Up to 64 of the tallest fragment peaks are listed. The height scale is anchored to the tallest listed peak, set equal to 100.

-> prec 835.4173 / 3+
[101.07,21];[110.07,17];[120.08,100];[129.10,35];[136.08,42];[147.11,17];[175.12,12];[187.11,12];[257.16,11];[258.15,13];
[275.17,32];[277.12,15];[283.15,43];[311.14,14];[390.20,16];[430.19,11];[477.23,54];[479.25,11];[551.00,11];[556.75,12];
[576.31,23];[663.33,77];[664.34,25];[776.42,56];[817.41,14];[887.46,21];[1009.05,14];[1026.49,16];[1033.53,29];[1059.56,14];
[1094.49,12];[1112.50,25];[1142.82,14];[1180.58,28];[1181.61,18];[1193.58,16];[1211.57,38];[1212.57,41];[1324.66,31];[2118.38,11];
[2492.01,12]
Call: YFGLDKDADSVLFEQLSVSDQK - almost certain, 99%
Modified residues: none
Elemental formula: C112H170N26O39
Theoretical neutral mass: 2503.2118 Da
Mass error: +7.3 ppm
Share of listed intensity explained: 78%
Cleavages seen: 12 of 21
Protein's organism: Saccharomyces cerevisiae
Peak labels:
101.07: imm. Q
120.08: imm. F
129.10: y1-H2O
136.08: imm. Y
147.11: y1
187.11: int SV
258.15: y2-NH3
275.17: y2
277.12: int FE
283.15: a2
311.14: b2
390.20: y3
477.23: y4
556.75: b10^2
576.31: y5
663.33: y6
776.42: y7
887.46: y8-NH3
1033.53: y9
1094.49: b10-H2O
1112.50: b10
1180.58: y10
1211.57: b11
1212.57: b11 iso1
1324.66: b12

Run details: The sample material stems from Saccharomyces cerevisiae. Sample conditions: material: mitochondria; genotype: wild type; method: Orbitrap Exploris 480, DDA positive mode. Protease: trypsin. Fragmentation mode: HCD.